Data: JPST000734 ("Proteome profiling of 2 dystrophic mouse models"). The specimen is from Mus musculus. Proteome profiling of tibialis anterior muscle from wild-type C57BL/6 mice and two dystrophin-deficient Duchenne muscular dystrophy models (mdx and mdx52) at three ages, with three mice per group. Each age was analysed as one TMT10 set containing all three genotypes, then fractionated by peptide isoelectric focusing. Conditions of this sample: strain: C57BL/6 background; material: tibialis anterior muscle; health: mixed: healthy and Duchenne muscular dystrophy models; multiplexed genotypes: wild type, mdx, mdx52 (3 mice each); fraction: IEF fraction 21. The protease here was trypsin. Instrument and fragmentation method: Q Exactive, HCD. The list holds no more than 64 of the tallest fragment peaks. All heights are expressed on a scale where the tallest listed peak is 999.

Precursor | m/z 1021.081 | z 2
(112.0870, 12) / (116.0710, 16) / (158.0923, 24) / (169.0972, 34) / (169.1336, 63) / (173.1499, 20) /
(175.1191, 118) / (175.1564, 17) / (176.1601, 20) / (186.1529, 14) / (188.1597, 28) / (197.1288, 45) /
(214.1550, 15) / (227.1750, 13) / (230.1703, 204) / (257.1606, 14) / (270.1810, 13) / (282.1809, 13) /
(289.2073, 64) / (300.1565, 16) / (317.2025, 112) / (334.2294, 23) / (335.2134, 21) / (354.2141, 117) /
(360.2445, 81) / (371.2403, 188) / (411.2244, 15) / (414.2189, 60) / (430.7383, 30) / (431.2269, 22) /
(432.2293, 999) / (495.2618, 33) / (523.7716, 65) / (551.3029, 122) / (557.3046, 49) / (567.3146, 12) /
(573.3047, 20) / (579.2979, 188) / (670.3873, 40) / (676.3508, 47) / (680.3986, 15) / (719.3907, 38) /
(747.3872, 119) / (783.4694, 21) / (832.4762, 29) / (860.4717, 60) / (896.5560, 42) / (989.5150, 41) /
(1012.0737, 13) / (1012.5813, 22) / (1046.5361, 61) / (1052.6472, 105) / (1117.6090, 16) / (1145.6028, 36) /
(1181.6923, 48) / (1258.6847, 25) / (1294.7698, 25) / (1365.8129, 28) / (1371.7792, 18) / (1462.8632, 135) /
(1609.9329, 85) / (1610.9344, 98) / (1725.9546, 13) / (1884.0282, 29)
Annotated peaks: 175.1191 (y1) | 371.2403 (y3) | 557.3046 (y5) | 670.3873 (y6) | 783.4694 (y7) | 896.5560 (y8) | 1052.6472 (y10) | 1181.6923 (y11) | 1294.7698 (y12) | 1365.8129 (y13) | 1462.8632 (y14) | 1609.9329 (y15) | 317.2025 (b1) | 432.2293 (b2) | 579.2979 (b3) | 676.3508 (b4) | 747.3872 (b5) | 860.4717 (b6) | 989.5150 (b7) | 1046.5361 (b8) | 1145.6028 (b9) | 1258.6847 (b10) | 1371.7792 (b11) | 158.0923 (y1-17) | 257.1606 (y2-17) | 354.2141 (y3-17) | 414.2189 (b2-18) | 289.2073 (a1) | 551.3029 (a3) | 719.3907 (a5) | 832.4762 (a6) | 1117.6090 (a9) | 1012.0737 (precursor-18^2) | 169.0972 (int. PA) | 169.1336 (int. PV-28) | 197.1288 (int. PV) | 227.1750 (int. LL) | 270.1810 (int. GVL) | 282.1809 (int. PAI) | 300.1565 (int. IEG) | 411.2244 (int. PAIE) | 567.3146 (int. PAIEGV) | 112.0870 (immonium R-17) | 230.1703 (tag ion) | 1012.5813 (precursor-18^2+i) | 1610.9344 (y15+i)
Leading candidate: (+229.16)-SDFPAIEGVLLLGEPVR [near certain]
Share of listed intensity explained: 88% | Cleavages seen: 14 of 16 | Protein's organism: Mus musculus | Precursor neutral mass: 2040.147 Da | Residues whose order the peaks leave open: G13-E14, P15-V16